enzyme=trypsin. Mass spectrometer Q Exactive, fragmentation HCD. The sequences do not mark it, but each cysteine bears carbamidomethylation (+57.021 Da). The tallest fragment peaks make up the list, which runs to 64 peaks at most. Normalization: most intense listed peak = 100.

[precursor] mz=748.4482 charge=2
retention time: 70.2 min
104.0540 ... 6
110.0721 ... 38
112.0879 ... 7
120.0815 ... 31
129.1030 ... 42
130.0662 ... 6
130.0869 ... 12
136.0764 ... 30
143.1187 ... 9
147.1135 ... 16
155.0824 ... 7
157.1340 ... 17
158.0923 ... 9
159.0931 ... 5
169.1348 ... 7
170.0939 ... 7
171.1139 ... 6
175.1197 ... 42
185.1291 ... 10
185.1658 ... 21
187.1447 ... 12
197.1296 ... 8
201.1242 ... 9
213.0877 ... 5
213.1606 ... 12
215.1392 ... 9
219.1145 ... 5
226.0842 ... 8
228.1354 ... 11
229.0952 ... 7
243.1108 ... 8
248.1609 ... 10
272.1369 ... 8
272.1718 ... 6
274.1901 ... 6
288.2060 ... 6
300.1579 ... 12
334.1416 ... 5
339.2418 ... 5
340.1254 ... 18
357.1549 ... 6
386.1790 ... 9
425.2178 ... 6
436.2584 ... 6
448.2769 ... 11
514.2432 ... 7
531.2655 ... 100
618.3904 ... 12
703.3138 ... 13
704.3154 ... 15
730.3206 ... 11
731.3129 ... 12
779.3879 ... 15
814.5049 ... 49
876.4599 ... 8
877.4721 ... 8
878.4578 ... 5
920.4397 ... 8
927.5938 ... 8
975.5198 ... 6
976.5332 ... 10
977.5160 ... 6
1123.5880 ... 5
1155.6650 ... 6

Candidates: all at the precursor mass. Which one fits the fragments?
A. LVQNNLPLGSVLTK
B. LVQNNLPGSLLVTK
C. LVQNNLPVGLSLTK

Answer C: LVQNNLPVGLSLTK. Series b and y, matched ions: 6 for A, 6 for B and 8 for C.

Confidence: secure, 99%
Peaks accounted for: {"129.1030": "y(1)-H2O", "130.0869": "y(1)-NH3", "147.1135": "y(1)", "185.1658": "a(2)", "213.1606": "b(2)", "248.1609": "y(2)", "448.2769": "y(4)", "618.3904": "y(6)", "814.5049": "y(8)", "927.5938": "y(9)", "1155.6650": "y(11)"}